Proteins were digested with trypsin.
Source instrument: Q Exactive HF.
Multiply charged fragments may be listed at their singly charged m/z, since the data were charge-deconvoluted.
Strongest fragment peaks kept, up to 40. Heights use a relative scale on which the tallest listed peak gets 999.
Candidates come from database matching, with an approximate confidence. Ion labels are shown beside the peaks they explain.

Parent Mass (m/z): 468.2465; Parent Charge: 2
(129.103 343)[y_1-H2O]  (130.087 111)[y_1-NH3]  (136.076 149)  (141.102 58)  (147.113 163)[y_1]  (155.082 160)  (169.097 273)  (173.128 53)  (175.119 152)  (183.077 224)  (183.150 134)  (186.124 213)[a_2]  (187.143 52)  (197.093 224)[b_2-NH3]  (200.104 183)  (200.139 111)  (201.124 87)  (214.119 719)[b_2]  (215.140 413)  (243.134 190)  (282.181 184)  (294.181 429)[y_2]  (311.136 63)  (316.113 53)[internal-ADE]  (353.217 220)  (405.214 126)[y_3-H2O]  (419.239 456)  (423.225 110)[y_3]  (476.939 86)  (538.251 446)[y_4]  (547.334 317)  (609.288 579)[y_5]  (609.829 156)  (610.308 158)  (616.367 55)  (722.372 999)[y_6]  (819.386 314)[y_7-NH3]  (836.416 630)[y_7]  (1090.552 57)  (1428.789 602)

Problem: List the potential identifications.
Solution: VNLADEFK (confidence 0.99)

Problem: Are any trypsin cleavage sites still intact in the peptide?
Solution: No missed sites.